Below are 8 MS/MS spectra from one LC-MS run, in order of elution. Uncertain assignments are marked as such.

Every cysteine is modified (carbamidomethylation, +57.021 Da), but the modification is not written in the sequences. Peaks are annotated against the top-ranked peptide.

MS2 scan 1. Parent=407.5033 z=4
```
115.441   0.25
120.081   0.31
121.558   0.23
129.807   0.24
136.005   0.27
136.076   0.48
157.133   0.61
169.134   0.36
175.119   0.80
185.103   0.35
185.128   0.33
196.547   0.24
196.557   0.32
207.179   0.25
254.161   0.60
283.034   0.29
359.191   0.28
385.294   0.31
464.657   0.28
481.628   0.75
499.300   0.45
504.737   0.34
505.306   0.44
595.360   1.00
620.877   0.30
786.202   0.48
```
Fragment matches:
| m/z | ion |
|---|---|
| 157.133 | a2 |
| 175.119 | y1 |
| 185.128 | b2 |
| 254.161 | internal-PR |
| 481.628 | y13(3+) |
| 499.300 | y4 |
| 505.306 | y14(3+) |
| 595.360 | y11(2+) |
Candidates:
  IAPRPVAGPLRPQVR [90%]
Theoretical neutral mass: 1625.9842 Da | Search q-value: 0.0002

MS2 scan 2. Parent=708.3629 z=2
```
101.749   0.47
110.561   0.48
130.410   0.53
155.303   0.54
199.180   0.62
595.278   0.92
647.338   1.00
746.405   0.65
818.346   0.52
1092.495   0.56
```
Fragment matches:
| m/z | ion |
|---|---|
| 199.180 | a2 |
| 595.278 | y11(2+) |
| 647.338 | y6 |
| 746.405 | y7 |
| 1092.495 | y10 |
Candidates:
  ILPGCEVTVGQDK [90%]
Theoretical neutral mass: 1414.7126 Da | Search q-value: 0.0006

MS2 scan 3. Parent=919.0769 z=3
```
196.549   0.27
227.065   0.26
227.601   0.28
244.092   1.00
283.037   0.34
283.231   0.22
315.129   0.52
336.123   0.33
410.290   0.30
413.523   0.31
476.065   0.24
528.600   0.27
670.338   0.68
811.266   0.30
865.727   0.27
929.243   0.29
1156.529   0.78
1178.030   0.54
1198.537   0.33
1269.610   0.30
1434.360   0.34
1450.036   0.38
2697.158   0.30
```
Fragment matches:
| m/z | ion |
|---|---|
| 227.065 | b2-NH3 |
| 244.092 | b2 |
| 315.129 | b3 |
| 670.338 | y6 |
| 1156.529 | y10 |
| 1269.610 | y11 |
Candidates:
  DQASPEETSTTAHMLPCTQPAEEPK [60%]

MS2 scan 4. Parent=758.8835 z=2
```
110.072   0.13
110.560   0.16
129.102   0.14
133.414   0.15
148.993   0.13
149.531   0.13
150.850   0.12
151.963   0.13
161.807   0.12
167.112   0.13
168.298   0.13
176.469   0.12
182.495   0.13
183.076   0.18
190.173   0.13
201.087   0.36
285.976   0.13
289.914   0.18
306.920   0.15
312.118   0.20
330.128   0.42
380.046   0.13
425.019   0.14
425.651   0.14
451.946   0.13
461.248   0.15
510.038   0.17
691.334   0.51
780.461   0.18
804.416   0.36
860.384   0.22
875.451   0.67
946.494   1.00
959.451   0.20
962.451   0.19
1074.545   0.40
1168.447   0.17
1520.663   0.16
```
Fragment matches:
| m/z | ion |
|---|---|
| 183.076 | b2-H2O |
| 201.087 | b2 |
| 312.118 | b3-H2O |
| 330.128 | b3 |
| 461.248 | y4 |
| 691.334 | y6 |
| 804.416 | y7 |
| 875.451 | y8 |
| 946.494 | y9 |
| 1074.545 | y10 |
Candidates:
  EAELQAALTEAQSR [99%]
Theoretical neutral mass: 1515.7529 Da | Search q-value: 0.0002

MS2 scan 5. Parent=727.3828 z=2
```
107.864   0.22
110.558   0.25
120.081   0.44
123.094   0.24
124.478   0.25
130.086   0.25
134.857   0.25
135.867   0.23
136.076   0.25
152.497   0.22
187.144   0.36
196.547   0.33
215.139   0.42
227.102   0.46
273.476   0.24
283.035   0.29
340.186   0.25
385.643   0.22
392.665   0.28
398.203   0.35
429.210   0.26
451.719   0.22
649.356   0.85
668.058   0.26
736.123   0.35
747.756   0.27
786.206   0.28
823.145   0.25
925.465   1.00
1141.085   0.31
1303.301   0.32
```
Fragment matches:
| m/z | ion |
|---|---|
| 120.081 | imm. F |
| 130.086 | y1-NH3 |
| 136.076 | imm. Y |
| 187.144 | a2 |
| 215.139 | b2 |
| 340.186 | internal-PEL |
| 398.203 | b4-H2O |
| 649.356 | y5 |
| 925.465 | y7 |
Candidates:
  ITNSLFEPELYK [90%]
Theoretical neutral mass: 1452.7500 Da | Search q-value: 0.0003

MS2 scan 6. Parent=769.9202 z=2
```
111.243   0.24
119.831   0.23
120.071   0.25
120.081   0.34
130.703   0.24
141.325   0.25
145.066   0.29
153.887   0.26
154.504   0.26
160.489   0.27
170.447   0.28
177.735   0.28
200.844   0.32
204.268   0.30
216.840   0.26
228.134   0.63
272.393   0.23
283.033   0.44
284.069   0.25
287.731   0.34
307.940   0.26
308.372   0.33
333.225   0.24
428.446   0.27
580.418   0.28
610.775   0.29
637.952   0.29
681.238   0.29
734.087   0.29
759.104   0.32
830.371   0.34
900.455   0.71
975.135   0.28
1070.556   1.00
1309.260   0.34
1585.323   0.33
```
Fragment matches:
| m/z | ion |
|---|---|
| 228.134 | b3 |
| 900.455 | y7 |
| 1070.556 | y9 |
Candidates:
  LGGLQGLYSAYIQR [60%]

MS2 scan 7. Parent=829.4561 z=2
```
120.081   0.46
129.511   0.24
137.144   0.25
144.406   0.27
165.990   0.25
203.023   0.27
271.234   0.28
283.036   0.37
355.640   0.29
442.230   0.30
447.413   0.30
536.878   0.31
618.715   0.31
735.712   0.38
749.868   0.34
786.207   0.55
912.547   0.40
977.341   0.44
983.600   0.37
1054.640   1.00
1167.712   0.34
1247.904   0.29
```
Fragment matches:
| m/z | ion |
|---|---|
| 912.547 | y8 |
| 983.600 | y9 |
| 1054.640 | y10 |
| 1167.712 | y11 |
Candidates:
  NAM[Oxidation]SALAANNLLLGLR [90%]
Theoretical neutral mass: 1656.8981 Da | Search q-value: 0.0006

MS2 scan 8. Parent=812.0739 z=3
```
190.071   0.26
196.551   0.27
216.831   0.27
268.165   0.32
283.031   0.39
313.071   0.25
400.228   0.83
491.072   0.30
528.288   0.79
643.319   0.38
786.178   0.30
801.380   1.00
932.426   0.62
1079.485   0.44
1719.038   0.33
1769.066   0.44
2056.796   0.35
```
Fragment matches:
| m/z | ion |
|---|---|
| 268.165 | b3-H2O |
| 400.228 | y4 |
| 528.288 | y5 |
| 643.319 | y6 |
| 801.380 | y8 |
| 932.426 | y9 |
| 1079.485 | y10 |
Candidates:
  ALTLALTDWLQEFMSADQPGAR [90%]
Theoretical neutral mass: 2433.1998 Da | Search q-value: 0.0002

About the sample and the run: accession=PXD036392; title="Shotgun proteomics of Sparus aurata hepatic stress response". Sample from Sparus aurata. Experimental condition: material: liver; trial: hypoxia; time: 48 h. Proteins were digested with trypsin. Instrument for these spectra: Q Exactive.